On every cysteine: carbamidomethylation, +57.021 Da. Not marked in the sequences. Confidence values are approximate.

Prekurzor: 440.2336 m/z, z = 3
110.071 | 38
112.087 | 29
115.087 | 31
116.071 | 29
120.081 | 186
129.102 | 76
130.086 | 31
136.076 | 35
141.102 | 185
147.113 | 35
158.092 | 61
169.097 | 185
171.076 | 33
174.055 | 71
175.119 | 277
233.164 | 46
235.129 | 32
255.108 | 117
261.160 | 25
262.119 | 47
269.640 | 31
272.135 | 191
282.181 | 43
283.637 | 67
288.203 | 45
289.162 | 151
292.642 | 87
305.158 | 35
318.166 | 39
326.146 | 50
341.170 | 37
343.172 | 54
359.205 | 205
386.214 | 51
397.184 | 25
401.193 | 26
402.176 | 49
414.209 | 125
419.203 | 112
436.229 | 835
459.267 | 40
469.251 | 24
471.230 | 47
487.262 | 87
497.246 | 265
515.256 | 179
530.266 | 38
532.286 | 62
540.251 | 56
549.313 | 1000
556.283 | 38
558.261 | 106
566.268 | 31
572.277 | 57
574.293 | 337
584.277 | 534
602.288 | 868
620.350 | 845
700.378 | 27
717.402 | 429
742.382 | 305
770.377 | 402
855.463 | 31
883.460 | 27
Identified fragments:
175.119 y(1) +R
289.162 y(2) +N
436.229 y(3) +F
549.313 y(4) +L
620.350 y(5) +A
717.402 y(6) +P
359.205 y(6)^2
272.135 b(2) +DR
343.172 b(3) +A
414.209 b(4) +A
515.256 b(5) +T
602.288 b(6) +S
770.377 b(8) +PA
883.460 b(9) +L
158.092 y(1)-17
419.203 y(3)-17
532.286 y(4)-17
700.378 y(6)-17
255.108 b(2)-17
326.146 b(3)-17
397.184 b(4)-17
497.246 b(5)-18
584.277 b(6)-18
292.642 b(6)-18^2
341.170 b(7)-18^2
386.214 a(4)
487.262 a(5)
574.293 a(6)
742.382 a(8)
855.463 a(9)
141.102 int. PA-28
169.097 int. PA
233.164 int. LF-28
261.160 int. LF
262.119 int. FN
282.181 int. PAL
112.087 immonium R-17
120.081 immonium F
Peptide: DRAATSPALFNR (0.99)
Modified residues: none; Elemental formula: C56H91N19O18; Calculated monoisotopic mass: 1317.6789 Da; Error: +0.0 ppm; Intensity explained: 88%; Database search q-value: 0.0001; Neutral mass: 1317.679 Da; Residues whose order the peaks leave open: D1-R2

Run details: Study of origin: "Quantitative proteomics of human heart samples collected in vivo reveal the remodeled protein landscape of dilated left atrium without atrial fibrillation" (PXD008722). Material from Homo sapiens was analysed. The sample: material: right atrium biopsy; clinical group: mitral valve regurgitation; fraction: 12. The proteins were cleaved with trypsin. Note that the data were acquired on Q Exactive with HCD fragmentation.